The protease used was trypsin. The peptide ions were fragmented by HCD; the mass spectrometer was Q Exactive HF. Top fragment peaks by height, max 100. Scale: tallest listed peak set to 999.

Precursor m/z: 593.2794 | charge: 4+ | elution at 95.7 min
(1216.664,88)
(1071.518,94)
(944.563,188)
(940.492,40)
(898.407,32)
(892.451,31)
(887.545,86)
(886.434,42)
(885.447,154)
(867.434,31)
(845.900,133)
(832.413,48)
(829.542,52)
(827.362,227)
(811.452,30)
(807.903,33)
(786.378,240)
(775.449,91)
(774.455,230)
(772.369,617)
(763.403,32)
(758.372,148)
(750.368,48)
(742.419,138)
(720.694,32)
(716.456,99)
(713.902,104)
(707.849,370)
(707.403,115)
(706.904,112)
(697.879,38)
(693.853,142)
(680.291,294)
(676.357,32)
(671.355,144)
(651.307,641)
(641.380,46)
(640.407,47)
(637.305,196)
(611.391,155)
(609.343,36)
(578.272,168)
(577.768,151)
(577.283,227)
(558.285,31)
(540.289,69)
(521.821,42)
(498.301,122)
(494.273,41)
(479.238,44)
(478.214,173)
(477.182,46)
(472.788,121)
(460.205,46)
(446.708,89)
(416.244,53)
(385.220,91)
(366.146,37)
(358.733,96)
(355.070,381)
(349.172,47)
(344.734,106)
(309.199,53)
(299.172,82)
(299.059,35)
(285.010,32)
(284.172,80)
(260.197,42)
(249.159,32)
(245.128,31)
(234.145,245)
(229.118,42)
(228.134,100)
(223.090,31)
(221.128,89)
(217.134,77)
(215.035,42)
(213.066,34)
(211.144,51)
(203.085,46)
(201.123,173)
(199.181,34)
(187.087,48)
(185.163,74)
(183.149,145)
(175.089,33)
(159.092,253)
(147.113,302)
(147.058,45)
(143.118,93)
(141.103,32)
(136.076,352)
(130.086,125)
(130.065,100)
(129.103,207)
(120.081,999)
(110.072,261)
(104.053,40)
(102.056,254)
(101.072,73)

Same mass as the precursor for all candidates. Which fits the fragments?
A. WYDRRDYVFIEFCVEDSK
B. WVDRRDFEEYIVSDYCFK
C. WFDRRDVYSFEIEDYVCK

Best fit: A

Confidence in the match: 99%
Peak labels: 120.081 -> Imm-F | 651.307 -> b9++ | 772.369 -> b11++ | 707.849 -> b10++ | 136.076 -> Imm-Y | 147.113 -> y1 | 680.291 -> y6 | 102.056 -> Imm-E | 159.092 -> Imm-W | 234.145 -> y2 | 827.362 -> y7 | 577.283 -> y5 | 129.103 -> y1-H2O | 478.214 -> y4 | 201.123 -> internal VE-CO | 578.272 -> b8++ isotope | 577.768 -> b8++ | 845.900 -> b12++ | 130.086 -> y1-NH3 | 446.708 -> b6++ | 349.172 -> y3 | 460.205 -> y4-H2O | 203.085 -> internal CV | 229.118 -> internal VE | 175.089 -> y3++